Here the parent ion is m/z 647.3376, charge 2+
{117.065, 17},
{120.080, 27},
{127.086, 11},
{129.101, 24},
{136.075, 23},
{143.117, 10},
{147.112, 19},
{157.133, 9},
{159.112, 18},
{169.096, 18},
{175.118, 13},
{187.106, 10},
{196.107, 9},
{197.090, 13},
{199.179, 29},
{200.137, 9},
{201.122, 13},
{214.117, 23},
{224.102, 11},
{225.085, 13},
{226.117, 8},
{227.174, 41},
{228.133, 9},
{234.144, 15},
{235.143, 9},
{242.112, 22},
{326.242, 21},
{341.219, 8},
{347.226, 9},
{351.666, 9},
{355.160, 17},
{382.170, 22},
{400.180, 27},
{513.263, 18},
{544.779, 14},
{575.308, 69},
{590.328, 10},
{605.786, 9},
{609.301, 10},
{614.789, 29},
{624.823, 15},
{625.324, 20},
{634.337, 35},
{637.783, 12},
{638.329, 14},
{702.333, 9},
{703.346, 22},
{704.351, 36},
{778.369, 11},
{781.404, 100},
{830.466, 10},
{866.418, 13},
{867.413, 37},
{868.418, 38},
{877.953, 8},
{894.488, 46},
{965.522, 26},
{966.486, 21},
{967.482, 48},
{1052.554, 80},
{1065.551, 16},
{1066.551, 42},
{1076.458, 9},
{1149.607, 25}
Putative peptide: [Carbamidomethyl]-SPSAIFSAELSK, moderate, 80%; else something unlisted, very low, 20%
Measured neutral mass: 1292.661 Da
Marked peaks:
{117.065, 17} "a1+",
{120.080, 27} "imm(F)",
{127.086, 11} "?",
{129.101, 24} "y1-H2O+",
{136.075, 23} "?",
{143.117, 10} "?",
{147.112, 19} "y1+",
{157.133, 9} "?",
{159.112, 18} "?",
{169.096, 18} "?",
{175.118, 13} "?",
{187.106, 10} "?",
{196.107, 9} "?",
{197.090, 13} "?",
{199.179, 29} "?",
{200.137, 9} "?",
{201.122, 13} "internal LS",
{214.117, 23} "a2+",
{224.102, 11} "b2-H2O+",
{225.085, 13} "?",
{226.117, 8} "?",
{227.174, 41} "?",
{228.133, 9} "?",
{234.144, 15} "y2+",
{235.143, 9} "?",
{242.112, 22} "b2+",
{326.242, 21} "?",
{341.219, 8} "?",
{347.226, 9} "y3+",
{351.666, 9} "?",
{355.160, 17} "?",
{382.170, 22} "b4-H2O+",
{400.180, 27} "b4+",
{513.263, 18} "b5+",
{544.779, 14} "?",
{575.308, 69} "y11++",
{590.328, 10} "?",
{605.786, 9} "?",
{609.301, 10} "?",
{614.789, 29} "?",
{624.823, 15} "?",
{625.324, 20} "?",
{634.337, 35} "y6+",
{637.783, 12} "?",
{638.329, 14} "p-H2O++",
{702.333, 9} "?",
{703.346, 22} "?",
{704.351, 36} "?",
{778.369, 11} "?",
{781.404, 100} "y7+",
{830.466, 10} "?",
{866.418, 13} "?",
{867.413, 37} "?",
{868.418, 38} "?",
{877.953, 8} "?",
{894.488, 46} "y8+",
{965.522, 26} "y9+",
{966.486, 21} "?",
{967.482, 48} "?",
{1052.554, 80} "y10+",
{1065.551, 16} "?",
{1066.551, 42} "?",
{1076.458, 9} "?",
{1149.607, 25} "y11+"

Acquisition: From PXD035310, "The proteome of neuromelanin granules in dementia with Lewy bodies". The sample was sourced from Homo sapiens. enzyme=trypsin. MS instrument: Orbitrap Fusion Lumos | fragmentation: HCD.